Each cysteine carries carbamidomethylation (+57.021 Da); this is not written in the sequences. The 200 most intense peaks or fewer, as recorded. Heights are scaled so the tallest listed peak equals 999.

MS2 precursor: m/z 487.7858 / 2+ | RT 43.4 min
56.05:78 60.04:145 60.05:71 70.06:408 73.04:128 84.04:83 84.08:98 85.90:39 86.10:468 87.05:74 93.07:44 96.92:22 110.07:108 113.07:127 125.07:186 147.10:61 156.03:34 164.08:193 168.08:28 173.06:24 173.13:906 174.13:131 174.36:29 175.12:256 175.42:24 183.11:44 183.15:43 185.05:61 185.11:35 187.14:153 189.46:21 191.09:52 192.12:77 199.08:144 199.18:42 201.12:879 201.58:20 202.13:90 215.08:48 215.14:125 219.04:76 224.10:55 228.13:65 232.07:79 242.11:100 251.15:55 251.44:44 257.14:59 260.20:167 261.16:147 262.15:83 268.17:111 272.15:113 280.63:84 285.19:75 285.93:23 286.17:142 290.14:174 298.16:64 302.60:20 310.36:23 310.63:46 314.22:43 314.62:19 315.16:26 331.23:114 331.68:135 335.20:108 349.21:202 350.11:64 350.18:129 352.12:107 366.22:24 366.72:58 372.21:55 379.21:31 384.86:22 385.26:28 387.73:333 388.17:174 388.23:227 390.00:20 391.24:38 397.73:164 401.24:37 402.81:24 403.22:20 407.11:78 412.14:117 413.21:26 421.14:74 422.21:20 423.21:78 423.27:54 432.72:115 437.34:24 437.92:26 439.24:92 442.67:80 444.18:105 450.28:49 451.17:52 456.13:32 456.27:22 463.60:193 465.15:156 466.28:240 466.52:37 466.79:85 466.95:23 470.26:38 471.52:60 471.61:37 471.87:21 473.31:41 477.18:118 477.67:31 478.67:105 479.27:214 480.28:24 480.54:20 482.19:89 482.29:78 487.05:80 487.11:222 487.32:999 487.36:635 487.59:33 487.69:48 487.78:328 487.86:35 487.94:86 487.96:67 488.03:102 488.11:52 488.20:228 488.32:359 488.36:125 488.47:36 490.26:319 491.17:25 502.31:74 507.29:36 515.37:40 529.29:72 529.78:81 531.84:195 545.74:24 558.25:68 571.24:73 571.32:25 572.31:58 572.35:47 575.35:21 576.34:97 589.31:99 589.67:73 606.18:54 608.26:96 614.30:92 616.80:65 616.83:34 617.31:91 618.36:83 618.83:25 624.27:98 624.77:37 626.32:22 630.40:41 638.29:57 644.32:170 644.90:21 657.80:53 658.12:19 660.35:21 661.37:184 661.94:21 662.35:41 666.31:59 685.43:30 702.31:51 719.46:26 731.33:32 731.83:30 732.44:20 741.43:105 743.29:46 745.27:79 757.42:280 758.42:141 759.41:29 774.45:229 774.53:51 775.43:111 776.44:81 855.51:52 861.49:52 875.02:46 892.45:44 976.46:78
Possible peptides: {"SIIK[Carbamyl]SLDR": 0.90}
Modified residues: carbamylation on K4
Chemical formula: C41H75N13O14
Calculated mass: 973.5556 Da
Mass error: +1.4 ppm
Share of listed intensity explained: 28%
Backbone bonds with an ion: 6 of 7
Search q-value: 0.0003
Source protein: Saccharopine dehydrogenase (HFX_6053, I3RAC0)
Protein positions: 168-175
Peak labels:
175.12 y1+ +R
290.14 y2+ +D
490.26 y4+ +SL
661.37 y5+ +K[Carbamyl]
774.45 y6+ +I
387.73 y6++
201.12 b2+ +SI
572.35 b5+ +IK[Carbamyl]S
685.43 b6+ +L
644.32 y5-NH3+
757.42 y6-NH3+
379.21 y6-NH3++
183.11 b2-H2O+
60.04 a1+
173.13 a2+
479.27 precursor-NH3++
487.78 precursor++
86.10 imm L/I
174.13 a2+ M+1
202.13 b2+ M+1
388.23 y6++ M+1
758.42 y6-NH3+ M+1

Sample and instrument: This sample is of Haloferax mediterranei ATCC 33500 origin. The digest was prepared with trypsin. MS2 fragmentation method: CID.